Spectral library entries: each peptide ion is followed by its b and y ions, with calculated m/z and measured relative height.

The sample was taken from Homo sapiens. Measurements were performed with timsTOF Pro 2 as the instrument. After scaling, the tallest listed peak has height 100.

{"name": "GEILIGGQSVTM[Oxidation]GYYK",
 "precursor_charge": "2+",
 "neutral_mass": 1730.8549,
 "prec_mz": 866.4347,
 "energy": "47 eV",
 "mz": [300.155, 310.176, 413.239, 526.324, 530.261, 583.345, 677.296, 768.425, 778.344, 855.457, 877.412, 954.525, 964.444, 1092.503, 1149.525, 1206.546, 1259.630, 1319.630, 1422.693, 1432.714],
 "rel": [59, 4, 100, 34, 25, 24, 20, 26, 29, 22, 27, 21, 26, 26, 23, 64, 18, 28, 33, 19],
 "ion": ["b3", "y2", "b4", "b5", "y4", "b6", "y5", "b8", "y6", "b9", "y7", "b10", "y8", "y9", "y10", "y11", "b13", "y12", "b14", "y13"]}

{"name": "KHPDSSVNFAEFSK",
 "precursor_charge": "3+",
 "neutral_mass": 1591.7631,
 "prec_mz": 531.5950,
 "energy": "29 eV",
 "mz": [266.161, 326.656, 364.684, 376.190, 381.213, 433.212, 478.241, 510.256, 565.273, 581.293, 652.305, 664.312, 728.361, 732.841, 751.373, 842.404, 865.416, 1012.485, 1028.505, 1115.537, 1230.564],
 "rel": [62, 52, 40, 48, 19, 43, 54, 33, 48, 65, 100, 48, 65, 39, 59, 78, 29, 32, 22, 33, 16],
 "ion": ["b2", "b6++", "y6++", "b7++", "y3", "b8++", "b4", "y4", "b5", "y5", "b6", "y12++", "y6", "y13++", "b7", "y7", "b8", "b9", "y9", "y10", "y11"]}

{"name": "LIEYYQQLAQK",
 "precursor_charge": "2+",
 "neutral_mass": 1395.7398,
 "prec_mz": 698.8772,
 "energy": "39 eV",
 "mz": [227.175, 346.208, 356.218, 459.293, 519.281, 587.351, 682.345, 715.410, 810.403, 878.473, 938.462, 1041.536, 1051.546, 1170.579, 1283.663],
 "rel": [100, 48, 45, 53, 40, 43, 64, 60, 34, 82, 25, 77, 6, 50, 20],
 "ion": ["b2", "y3", "b3", "y4", "b4", "y5", "b5", "y6", "b6", "y7", "b7", "y8", "b8", "y9", "y10"]}

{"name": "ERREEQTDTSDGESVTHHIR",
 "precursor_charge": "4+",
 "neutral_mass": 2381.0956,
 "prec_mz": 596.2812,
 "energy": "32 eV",
 "mz": [281.664, 332.188, 381.722, 425.238, 425.262, 465.225, 518.270, 522.739, 562.321, 573.263, 663.369, 669.823, 674.292, 702.803, 727.337, 762.437, 767.324, 810.840, 828.396, 849.469, 860.374, 910.898, 979.428],
 "rel": [90, 66, 74, 65, 31, 65, 41, 100, 79, 61, 77, 18, 61, 58, 50, 34, 90, 29, 36, 40, 43, 42, 57],
 "ion": ["y4++", "y5++", "y6++", "y7++", "y3", "b7++", "y9++", "b8++", "y4", "b9++", "y5", "y12++", "b11++", "b12++", "y13++", "y6", "b13++", "b14++", "b6", "y7", "b15++", "b16++", "b17++"]}

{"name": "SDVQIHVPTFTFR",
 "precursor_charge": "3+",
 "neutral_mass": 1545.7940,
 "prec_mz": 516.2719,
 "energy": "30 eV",
 "mz": [302.135, 322.187, 340.672, 423.235, 430.193, 502.769, 543.277, 559.311, 570.303, 623.341, 671.351, 672.875, 680.336, 730.388, 768.404, 779.405, 867.472, 977.505, 1004.531, 1117.615],
 "rel": [67, 28, 51, 21, 45, 43, 19, 55, 54, 51, 51, 39, 51, 74, 100, 44, 88, 17, 36, 20],
 "ion": ["b3", "y2", "b6++", "y3", "b4", "y8++", "b5", "y9++", "y4", "y10++", "y5", "y11++", "b6", "y12++", "y6", "b7", "y7", "b9", "y8", "y9"]}

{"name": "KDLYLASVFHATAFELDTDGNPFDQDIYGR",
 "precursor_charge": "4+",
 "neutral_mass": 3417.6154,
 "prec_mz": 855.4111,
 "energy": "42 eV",
 "mz": [396.219, 555.764, 704.398, 751.373, 866.400, 1001.445, 1012.012, 1069.526, 1110.521, 1224.564, 1281.586],
 "rel": [44, 100, 54, 42, 54, 31, 31, 21, 23, 23, 49],
 "ion": ["b7++", "y9++", "b6", "y6", "y7", "y17++", "b18++", "b19++", "y9", "y10", "y11"]}

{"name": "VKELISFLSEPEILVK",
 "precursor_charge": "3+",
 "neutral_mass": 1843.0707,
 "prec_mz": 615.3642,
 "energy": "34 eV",
 "mz": [246.181, 349.726, 357.213, 359.265, 472.349, 583.381, 601.392, 670.413, 687.898, 698.445, 817.482, 827.487, 914.519, 1017.598, 1027.603, 1243.693],
 "rel": [89, 100, 35, 47, 47, 84, 44, 50, 6, 55, 35, 46, 80, 41, 6, 6],
 "ion": ["y2", "y6++", "b3", "y3", "y4", "b5", "y5", "b6", "y12++", "y6", "b7", "y7", "y8", "b9", "y9", "b11"]}

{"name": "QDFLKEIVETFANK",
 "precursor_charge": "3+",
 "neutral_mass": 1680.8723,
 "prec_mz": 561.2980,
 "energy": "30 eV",
 "mz": [479.261, 709.352, 777.414, 808.420, 921.504],
 "rel": [59, 31, 100, 50, 17],
 "ion": ["y4", "y6", "y13++", "y7", "y8"]}

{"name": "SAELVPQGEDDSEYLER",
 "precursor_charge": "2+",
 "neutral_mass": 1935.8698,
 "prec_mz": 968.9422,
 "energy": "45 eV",
 "mz": [288.119, 401.203, 417.246, 500.271, 580.309, 911.411, 911.447, 1026.438, 1141.501, 1212.501, 1357.575, 1437.613, 1536.681],
 "rel": [100, 68, 80, 69, 55, 21, 66, 55, 61, 61, 59, 49, 26],
 "ion": ["b3", "b4", "y3", "b5", "y4", "y7", "b9", "y8", "b11", "y10", "b13", "y12", "y13"]}